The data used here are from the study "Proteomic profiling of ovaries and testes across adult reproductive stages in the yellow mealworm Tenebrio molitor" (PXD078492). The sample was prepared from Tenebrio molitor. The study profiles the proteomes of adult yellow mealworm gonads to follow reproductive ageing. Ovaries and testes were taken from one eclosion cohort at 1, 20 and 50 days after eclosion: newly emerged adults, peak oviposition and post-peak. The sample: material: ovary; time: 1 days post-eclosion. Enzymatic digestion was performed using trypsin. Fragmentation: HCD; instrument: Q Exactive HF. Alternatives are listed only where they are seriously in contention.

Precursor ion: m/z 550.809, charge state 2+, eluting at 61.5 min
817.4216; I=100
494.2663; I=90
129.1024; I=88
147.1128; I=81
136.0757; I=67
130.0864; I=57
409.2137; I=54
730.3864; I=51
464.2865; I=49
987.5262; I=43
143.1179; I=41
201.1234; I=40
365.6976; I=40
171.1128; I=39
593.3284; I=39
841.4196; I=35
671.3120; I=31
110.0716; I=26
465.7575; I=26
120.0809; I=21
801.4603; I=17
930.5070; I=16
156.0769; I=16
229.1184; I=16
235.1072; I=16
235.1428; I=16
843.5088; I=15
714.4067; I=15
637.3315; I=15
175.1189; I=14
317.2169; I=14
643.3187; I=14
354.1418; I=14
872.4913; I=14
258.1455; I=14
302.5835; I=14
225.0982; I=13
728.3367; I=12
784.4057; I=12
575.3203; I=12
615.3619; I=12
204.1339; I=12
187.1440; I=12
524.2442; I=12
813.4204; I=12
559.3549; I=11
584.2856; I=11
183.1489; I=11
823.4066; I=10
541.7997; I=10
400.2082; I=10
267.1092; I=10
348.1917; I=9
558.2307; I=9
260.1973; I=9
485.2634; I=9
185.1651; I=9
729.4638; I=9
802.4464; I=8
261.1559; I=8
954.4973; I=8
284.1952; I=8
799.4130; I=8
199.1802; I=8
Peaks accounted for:
147.1128  y1
260.1973  y2
317.2169  y3
464.2865  y4
593.3284  y5
730.3864  y6
365.6976  y6^2+
817.4216  y7
409.2137  y7^2+
930.5070  y8
465.7575  y8^2+
987.5262  y9
494.2663  y9^2+
171.1128  b2
284.1952  b3
637.3315  b6
784.4057  b7
841.4196  b8
954.4973  b9
129.1024  y1-18
130.0864  y1-17
575.3203  y5-18
799.4130  y7-18
400.2082  y7-18^2+
485.2634  y9-18^2+
823.4066  b8-18
143.1179  a2
813.4204  a8
541.7997  precursor-18^2+
201.1234  LS internal
225.0982  SH internal
258.1455  GLS internal
267.1092  HE internal
354.1418  SHE internal
110.0716  Imm-H
120.0809  Imm-F
Call: LGLSHEFGLK
Certainty: 99%
Monoisotopic mass: 1099.6026 Da
Matched intensity: 73%
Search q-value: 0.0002
Protein match: Apolipophorin (GEV33_014302, A0A8J6LD42)
Protein positions: 2081-2090
Neutral mass: 1099.603 Da
Order taken from the database: none